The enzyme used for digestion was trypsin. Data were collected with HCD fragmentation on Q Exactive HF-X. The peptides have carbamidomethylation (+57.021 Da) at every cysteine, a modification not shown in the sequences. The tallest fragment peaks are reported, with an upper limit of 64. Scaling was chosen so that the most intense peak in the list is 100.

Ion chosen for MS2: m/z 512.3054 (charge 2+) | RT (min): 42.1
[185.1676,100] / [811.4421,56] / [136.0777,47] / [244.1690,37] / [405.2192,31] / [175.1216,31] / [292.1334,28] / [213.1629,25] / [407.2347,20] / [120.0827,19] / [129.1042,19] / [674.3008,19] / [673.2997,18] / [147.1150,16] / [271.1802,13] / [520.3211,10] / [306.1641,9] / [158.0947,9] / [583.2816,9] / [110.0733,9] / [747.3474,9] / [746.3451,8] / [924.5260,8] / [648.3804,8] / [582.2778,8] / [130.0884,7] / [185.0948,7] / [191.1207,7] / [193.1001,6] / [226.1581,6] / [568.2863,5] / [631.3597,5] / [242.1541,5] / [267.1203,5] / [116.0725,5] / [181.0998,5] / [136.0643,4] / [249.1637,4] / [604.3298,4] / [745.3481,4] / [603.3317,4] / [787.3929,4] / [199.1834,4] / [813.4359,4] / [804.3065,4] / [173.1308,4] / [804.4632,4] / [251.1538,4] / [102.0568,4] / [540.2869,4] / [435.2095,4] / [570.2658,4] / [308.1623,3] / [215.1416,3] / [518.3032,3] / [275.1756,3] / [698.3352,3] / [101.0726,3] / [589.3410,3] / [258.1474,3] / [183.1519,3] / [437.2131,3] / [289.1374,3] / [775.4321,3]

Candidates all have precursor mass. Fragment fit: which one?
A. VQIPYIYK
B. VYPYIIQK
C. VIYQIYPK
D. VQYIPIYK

Candidate C: VIYQIYPK. Series b and y, matched ions: 2 for A, 3 for B, 8 for C and 3 for D.

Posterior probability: 0.99
Fragment ions: {"147.1150": "y1", "244.1690": "y2", "407.2347": "y3", "520.3211": "y4", "648.3804": "y5", "811.4421": "y6", "924.5260": "y7", "213.1629": "b2", "129.1042": "y1-H2O", "130.0884": "y1-NH3", "226.1581": "y2-H2O", "631.3597": "y5-NH3", "185.1676": "a2", "242.1541": "internal QI", "292.1334": "internal YQ", "405.2192": "internal IYQ", "518.3032": "internal IYQI", "568.2863": "internal YQIY", "101.0726": "immonium Q", "136.0777": "immonium Y"}
Another precursor seems to contribute: TREGNDLYFEMR, charge 3, m/z 510.91; its peaks: y1 175.1216, y2 306.1641, y3 435.2095, y4 582.2778, b6 673.2997, y5 745.3481